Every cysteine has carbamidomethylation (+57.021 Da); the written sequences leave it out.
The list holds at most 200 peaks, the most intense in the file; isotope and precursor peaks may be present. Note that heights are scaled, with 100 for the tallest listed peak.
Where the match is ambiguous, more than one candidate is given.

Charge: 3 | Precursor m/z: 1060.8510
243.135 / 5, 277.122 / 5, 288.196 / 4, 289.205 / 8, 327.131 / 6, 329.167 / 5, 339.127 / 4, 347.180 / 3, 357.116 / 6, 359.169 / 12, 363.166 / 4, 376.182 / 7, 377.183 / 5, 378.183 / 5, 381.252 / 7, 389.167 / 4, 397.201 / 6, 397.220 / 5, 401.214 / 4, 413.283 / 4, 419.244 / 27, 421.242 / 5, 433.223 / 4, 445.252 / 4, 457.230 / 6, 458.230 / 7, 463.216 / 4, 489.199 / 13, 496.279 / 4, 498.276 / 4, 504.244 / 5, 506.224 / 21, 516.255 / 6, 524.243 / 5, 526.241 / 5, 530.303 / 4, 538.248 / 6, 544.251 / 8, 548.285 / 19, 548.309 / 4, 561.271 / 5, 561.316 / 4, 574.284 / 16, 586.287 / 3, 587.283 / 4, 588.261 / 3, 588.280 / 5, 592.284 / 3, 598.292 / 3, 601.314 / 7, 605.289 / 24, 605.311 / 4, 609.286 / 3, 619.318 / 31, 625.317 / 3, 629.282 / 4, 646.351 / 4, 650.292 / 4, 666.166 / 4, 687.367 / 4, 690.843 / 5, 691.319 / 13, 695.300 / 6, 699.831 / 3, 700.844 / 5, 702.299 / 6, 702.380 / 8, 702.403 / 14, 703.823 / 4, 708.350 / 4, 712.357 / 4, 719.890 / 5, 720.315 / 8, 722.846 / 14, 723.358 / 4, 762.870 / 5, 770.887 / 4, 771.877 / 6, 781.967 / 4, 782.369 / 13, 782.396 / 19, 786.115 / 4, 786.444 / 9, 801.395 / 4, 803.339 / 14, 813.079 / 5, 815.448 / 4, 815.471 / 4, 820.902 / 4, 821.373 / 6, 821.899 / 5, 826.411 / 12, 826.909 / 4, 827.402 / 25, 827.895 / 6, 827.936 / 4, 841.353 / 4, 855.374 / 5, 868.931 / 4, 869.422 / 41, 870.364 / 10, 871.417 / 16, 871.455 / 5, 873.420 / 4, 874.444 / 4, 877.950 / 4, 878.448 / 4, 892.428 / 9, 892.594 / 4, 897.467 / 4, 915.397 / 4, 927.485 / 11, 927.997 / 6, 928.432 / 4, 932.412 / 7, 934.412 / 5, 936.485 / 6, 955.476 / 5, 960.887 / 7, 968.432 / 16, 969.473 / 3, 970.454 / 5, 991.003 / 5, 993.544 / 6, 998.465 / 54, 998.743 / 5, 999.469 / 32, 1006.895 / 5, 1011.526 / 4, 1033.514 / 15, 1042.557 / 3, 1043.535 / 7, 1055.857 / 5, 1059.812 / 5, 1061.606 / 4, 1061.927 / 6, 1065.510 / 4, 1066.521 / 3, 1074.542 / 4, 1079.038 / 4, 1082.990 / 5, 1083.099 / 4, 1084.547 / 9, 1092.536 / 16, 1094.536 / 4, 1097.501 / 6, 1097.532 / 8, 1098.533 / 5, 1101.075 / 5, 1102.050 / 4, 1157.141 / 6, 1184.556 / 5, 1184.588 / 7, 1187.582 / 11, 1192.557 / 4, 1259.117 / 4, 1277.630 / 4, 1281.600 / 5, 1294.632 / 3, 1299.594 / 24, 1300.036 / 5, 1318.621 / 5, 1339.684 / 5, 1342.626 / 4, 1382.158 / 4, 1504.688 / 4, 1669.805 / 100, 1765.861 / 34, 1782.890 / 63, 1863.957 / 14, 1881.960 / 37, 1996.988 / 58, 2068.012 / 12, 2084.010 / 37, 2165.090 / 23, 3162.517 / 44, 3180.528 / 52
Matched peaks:
- 419.244: y3
- 548.285: y4
- 619.318: y5
- 782.396: y6
- 869.422: y7
- 998.465: y8
- 1097.532: y9
- 1184.556: y10
- 1299.594: y11
- 650.292: y11++
- 699.831: y12++
- 820.902: y14++
- 506.224: b4
- 605.289: b5
- 720.315: b6
- 821.373: b7
- 968.432: b8
- 770.887: b13++
- 1669.805: b14
- 1782.890: b15
- 1881.960: b16
- 1996.988: b17
- 2084.010: b18
- 1281.600: b22++
- 601.314: y5-H2O
- 691.319: y12-NH3++
- 2068.012: y18-NH3
- 359.169: b3-H2O
- 489.199: b4-NH3
- 587.283: b5-H2O
- 588.261: b5-NH3
- 702.299: b6-H2O
- 588.280: b10-H2O++
- 712.357: b12-H2O++
- 826.411: b14-H2O++
- 1765.861: b15-NH3
- 1863.957: b16-H2O
- 1033.514: b18-H2O++
- 2165.090: b19-H2O
- 3180.528: precursor
- 243.135: internal EI
- 457.230: internal EIVD
- 463.216: internal VDTF
- 574.284: internal PFTVE
- 687.367: internal PFTVEI
- 826.909: b14-H2O++ M+1
- 999.469: y8 M+1
- 1098.533: y9 M+1
Match: QTFEVDTFKPFTVEIVDSVESYAEMLR, 99%
PTMs: none
Chemical formula: C144H218N32O47S
Precursor mass error: -1.9 ppm
Stretches of unproven order: Q1-E4, K9-V13, M25-R27

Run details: Sample conditions: extract: PBS wash with protease inhibitors. The proteins underwent trypsin digestion. Measurements were performed with timsTOF Pro as the instrument.